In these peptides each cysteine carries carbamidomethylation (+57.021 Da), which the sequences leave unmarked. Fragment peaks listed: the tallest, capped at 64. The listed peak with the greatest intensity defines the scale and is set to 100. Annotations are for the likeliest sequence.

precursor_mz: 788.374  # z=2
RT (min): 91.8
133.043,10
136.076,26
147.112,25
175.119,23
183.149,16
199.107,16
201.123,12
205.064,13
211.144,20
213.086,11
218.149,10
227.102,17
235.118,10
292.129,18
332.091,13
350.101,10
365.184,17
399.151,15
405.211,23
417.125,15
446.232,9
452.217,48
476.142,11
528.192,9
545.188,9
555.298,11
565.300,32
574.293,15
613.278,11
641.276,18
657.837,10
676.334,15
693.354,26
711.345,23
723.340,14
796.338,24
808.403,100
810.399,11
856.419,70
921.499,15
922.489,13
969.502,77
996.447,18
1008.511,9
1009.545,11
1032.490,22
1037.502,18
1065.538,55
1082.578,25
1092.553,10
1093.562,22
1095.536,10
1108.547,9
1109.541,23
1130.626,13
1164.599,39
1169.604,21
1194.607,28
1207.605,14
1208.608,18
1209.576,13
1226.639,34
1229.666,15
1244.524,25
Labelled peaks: 147.11 = y1 | 365.18 = y3 | 452.22 = y4 | 565.30 = y5 | 693.35 = y6 | 856.42 = y7 | 969.50 = y8 | 1082.58 = y9 | 1169.60 = y10 | 1226.64 = y11 | 350.10 = b3 | 676.33 = y6-NH3 | 332.09 = b3-H2O | 476.14 = b5-H2O | 405.21 = int. LYQ | 136.08 = Imm-Y
Best hit: DSM(+15.99)GSILYQLSSMK
ID confidence: very high, 99%
Alternative assignments: none
Molecular formula: C66H110N16O24S2
Share of listed intensity explained: 35%
Backbone bonds with an ion: 10 of 13
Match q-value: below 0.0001
Precursor neutral mass: 1574.733 Da
Order not shown by the fragments: D1-M3, S12-M13

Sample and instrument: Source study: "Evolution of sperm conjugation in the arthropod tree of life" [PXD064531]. Protease: trypsin. Instrument | Orbitrap Fusion Lumos.